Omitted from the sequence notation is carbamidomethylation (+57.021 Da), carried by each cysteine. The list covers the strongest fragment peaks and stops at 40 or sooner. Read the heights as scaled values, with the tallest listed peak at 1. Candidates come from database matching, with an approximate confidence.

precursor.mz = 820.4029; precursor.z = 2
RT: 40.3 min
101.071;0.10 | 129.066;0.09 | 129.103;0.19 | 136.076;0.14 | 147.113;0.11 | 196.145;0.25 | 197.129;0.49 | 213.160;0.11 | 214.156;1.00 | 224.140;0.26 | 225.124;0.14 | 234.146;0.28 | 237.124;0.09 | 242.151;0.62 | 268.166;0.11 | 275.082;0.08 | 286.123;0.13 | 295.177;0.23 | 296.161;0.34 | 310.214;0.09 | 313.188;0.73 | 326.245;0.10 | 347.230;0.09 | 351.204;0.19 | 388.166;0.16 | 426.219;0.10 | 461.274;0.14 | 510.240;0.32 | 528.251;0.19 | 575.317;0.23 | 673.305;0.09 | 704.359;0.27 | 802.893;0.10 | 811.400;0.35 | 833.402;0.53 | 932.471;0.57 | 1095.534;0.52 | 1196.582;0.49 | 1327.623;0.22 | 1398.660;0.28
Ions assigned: {"101.071": "a1", "129.103": "y1-H2O", "136.076": "imm. Y", "147.113": "y1", "214.156": "a2", "224.140": "b2-H2O", "225.124": "b2-NH3", "234.146": "y2", "242.151": "b2", "295.177": "b3-H2O", "296.161": "b3-NH3", "313.188": "b3", "347.230": "y3", "426.219": "b4-H2O", "461.274": "y4", "528.251": "b5-NH3", "575.317": "y5", "704.359": "y6", "811.400": "parent-H2O^2+", "833.402": "y7", "932.471": "y8", "1095.534": "y9", "1196.582": "y10", "1327.623": "y11", "1398.660": "y12"}
Top hit: QLAMTYVEENNLSK [near certain]
Modifications: none | Elemental formula: C70H114N18O25S | Monoisotopic mass: 1638.7923 Da | Explained intensity: 77% | Order not shown by the fragments: Q1-L2

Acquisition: Proteomic stable isotope probing was used to identify active members of mouse cecal microbiota that assimilate carbon from glucose. Cecal microbiota were incubated anaerobically in deoxygenated M9 medium with 100% U-13C glucose, and proteins were analysed by metaproteomics to measure 13C incorporation. Conditions of this sample: organism: mouse cecal microbiota; treatment: 100% U-13C glucose labelling; medium: deoxygenated M9 medium with 0.3 g/L sodium thioglycolate; setting: anaerobic incubation. Proteolysis: trypsin. The instrument was Orbitrap Fusion Lumos, and the fragmentation method was HCD.